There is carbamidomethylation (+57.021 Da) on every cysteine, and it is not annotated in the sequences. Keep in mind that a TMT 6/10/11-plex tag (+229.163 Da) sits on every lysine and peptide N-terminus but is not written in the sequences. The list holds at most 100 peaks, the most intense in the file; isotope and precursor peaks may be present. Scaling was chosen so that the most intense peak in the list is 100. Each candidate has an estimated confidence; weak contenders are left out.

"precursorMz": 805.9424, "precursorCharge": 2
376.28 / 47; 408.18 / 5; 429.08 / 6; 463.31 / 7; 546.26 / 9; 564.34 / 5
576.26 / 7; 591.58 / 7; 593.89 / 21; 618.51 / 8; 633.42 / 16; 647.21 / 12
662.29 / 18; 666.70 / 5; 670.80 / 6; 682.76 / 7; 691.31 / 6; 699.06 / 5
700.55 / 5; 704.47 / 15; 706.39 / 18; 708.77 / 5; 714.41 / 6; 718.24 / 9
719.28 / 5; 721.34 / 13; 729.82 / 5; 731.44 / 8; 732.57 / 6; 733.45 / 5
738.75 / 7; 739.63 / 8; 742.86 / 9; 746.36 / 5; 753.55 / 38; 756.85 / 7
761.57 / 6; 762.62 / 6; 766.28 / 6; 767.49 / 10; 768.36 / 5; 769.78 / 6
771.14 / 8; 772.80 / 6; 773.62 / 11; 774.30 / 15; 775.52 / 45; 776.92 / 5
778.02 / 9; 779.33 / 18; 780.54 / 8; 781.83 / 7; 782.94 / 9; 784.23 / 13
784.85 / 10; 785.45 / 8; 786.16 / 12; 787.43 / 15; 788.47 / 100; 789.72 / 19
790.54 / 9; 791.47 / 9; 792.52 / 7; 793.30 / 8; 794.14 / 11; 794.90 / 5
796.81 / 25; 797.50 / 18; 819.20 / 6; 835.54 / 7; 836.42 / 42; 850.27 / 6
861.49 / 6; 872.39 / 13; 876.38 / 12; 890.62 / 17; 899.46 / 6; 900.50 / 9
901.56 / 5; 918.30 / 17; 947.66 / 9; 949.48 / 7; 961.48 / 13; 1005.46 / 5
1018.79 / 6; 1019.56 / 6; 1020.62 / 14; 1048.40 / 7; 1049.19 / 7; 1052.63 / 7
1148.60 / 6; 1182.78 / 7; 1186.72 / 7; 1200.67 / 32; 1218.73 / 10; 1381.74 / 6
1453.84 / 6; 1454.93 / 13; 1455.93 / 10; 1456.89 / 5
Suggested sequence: AQYEDIAQKS - 0.99
Mods: only the fixed ones
Molecular formula: C65[13C]8H117N15[15N]2O23
Calculated mass: 1609.8717 Da
Matched intensity: 24%
Bond coverage: 8 of 9
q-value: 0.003
Residues the ladder does not order: A1-Q2
Explained peaks:
463.31: y(2)
564.34: a(3)
591.58: y(3)
662.29: y(4)
704.47: b(4)-NH3
721.34: b(4)
753.55: b(9)^2
775.52: y(5)
796.81: prec-H2O^2
836.42: b(5)
890.62: y(6)
949.48: b(6)
1019.56: y(7)
1020.62: b(7)
1148.60: b(8)
1182.78: y(8)

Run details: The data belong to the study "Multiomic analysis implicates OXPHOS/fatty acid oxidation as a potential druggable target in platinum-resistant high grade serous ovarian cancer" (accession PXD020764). The sample was taken from Homo sapiens. Sample details: material: cells; health: high grade serous ovarian cancer; extract: acetyl-lysine peptide enrichment (acetylome); multiplexed conditions: cell line pairs (platinum-sensitive and resistant), carboplatin 8 h, 24 h or vehicle, plus bridge channel. Digestion: trypsin. Fragmentation: CID; instrument: Orbitrap Fusion. MS2 resolution: low (0.5 m/z tolerance).